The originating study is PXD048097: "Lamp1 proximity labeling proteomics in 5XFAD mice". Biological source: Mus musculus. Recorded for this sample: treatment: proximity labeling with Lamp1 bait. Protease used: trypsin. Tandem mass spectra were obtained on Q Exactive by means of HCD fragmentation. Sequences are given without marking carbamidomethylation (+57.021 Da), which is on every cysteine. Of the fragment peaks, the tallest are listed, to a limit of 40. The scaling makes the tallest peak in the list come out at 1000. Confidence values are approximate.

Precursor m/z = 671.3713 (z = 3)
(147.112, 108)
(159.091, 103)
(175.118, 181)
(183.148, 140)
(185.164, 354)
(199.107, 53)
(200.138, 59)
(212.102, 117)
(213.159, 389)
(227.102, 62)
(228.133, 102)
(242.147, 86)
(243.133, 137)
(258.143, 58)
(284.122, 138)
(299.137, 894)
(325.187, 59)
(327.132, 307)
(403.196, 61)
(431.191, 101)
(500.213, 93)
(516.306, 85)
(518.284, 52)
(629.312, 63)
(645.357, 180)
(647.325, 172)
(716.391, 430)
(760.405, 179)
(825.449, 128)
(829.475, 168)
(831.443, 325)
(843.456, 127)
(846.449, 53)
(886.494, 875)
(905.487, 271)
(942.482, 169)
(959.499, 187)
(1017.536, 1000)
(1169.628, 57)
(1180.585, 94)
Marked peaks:
m/z 147.112: y1
m/z 518.284: y4
m/z 647.325: y5
m/z 760.405: y6
m/z 831.443: y7
m/z 959.499: y8
m/z 1169.628: y10
m/z 213.159: b2
m/z 843.456: b8
m/z 258.143: y2-H2O
m/z 629.312: y5-H2O
m/z 942.482: y8-NH3
m/z 825.449: b8-H2O
m/z 185.164: a2
m/z 284.122: internal PEG
m/z 431.191: internal PEGF
Candidate: IVLPEGFSPIQALEELEK
Match confidence: 0.90
Modified residues: none; Formula: C93H150N20O29; Explained intensity: 32%; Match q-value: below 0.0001; Source protein: WD repeat-containing protein 81 (Wdr81, Q5ND34); Taxon: Mus musculus; Measured neutral mass: 2011.092 Da